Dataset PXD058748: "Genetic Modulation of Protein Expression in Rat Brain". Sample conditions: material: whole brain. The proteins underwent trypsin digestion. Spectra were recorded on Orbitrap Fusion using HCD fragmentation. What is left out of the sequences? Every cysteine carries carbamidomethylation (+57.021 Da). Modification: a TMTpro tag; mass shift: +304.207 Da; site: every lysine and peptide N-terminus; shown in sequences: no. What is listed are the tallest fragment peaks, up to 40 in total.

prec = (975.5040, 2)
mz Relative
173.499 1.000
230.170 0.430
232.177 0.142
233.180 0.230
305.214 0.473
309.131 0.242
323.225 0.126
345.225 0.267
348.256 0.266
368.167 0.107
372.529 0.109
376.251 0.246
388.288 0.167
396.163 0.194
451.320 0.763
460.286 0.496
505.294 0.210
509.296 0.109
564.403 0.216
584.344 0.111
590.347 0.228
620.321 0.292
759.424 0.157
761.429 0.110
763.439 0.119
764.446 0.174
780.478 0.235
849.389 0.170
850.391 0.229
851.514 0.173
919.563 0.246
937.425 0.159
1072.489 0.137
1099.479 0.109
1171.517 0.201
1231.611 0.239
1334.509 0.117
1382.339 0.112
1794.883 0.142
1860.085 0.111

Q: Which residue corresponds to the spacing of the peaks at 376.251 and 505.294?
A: The gap comes to 129.043. The residue that fits is glutamate (E), residue mass 129.043.

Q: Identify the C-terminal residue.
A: Lysine, written K.

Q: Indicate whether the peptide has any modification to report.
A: None.

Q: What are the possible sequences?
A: AEDNDSYASEIK
ID confidence: high
Close rivals: none in contention

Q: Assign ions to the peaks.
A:
tag ion 305.214
a1 348.256
b1 376.251
y1 451.320
b2 505.294
y2 564.403
b3 620.321
y4 780.478
b5 849.389
y5 851.514
b7 1099.479

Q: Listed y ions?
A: y1, y2, y4 and y5.